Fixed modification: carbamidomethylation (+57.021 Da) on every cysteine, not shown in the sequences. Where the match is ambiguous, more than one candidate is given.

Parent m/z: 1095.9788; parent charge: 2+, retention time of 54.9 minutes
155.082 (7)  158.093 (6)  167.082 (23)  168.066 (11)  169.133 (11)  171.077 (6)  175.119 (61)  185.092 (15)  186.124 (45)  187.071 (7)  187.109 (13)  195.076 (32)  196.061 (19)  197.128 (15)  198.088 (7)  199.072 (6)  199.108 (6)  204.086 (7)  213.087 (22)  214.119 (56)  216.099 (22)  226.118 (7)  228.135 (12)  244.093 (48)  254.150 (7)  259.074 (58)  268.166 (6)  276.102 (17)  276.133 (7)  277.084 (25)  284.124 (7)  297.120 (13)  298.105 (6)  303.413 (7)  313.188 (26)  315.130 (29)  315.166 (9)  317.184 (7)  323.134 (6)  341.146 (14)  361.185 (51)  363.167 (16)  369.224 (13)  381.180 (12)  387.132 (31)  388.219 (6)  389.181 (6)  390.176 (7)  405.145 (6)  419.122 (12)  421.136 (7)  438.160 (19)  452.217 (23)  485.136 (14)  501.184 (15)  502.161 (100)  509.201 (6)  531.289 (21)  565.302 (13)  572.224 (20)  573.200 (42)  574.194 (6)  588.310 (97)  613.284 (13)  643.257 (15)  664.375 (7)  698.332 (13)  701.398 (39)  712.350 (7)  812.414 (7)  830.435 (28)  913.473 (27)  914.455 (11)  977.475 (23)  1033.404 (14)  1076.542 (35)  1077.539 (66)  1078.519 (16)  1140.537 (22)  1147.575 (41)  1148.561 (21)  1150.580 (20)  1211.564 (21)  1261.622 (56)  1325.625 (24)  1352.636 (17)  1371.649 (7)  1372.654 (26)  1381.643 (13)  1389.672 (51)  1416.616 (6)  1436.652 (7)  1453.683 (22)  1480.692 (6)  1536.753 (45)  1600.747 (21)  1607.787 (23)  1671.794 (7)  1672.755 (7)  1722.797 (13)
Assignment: EM[Oxidation]QDAFQNAYM[Oxidation]ELGGLGER 99%
PTMs: oxidation on M2 and oxidation on M11
Molecular formula: C91H139N25O34S2
Monoisotopic mass: 2189.9358 Da
Error: +3.3 ppm
Explained intensity: 54%
Species: Felis catus
Measured neutral mass: 2189.943 Da
Order not fixed by the main ion series: E1-M2, G15-L16, G17-E18
Labelled peaks: 158.093 [y1-NH3]; 175.119 [y1]; 213.087 [b2-CH4SO]; 228.135 [internal LGG]; 259.074 [b2-H2O]; 277.084 [b2]; 315.130 [internal QDA]; 341.146 [b3-CH4SO]; 361.185 [y3]; 387.132 [b3-H2O]; 390.176 [internal FQN]; 405.145 [b3]; 502.161 [b4-H2O]; 531.289 [y5]; 573.200 [b5-H2O]; 588.310 [y6]; 701.398 [y7]; 812.414 [y8-H2O]; 830.435 [y8]; 913.473 [y9-CH4SO]; 977.475 [y9]; 1033.404 [b9-H2O]; 1076.542 [y10-CH4SO]; 1140.537 [y10]; 1147.575 [y11-CH4SO]; 1211.564 [y11]; 1261.622 [y12-CH4SO]; 1325.625 [y12]; 1389.672 [y13-CH4SO]; 1436.652 [y13-NH3]; 1453.683 [y13]; 1536.753 [y14-CH4SO]; 1600.747 [y14]; 1607.787 [y15-CH4SO]; 1671.794 [y15]

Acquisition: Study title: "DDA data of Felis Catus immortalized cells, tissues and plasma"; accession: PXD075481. Origin (species): Felis catus. Sample conditions: material: brain tissue; health: healthy. The proteins had been digested by trypsin. Run on Q Exactive HF, fragmented with HCD.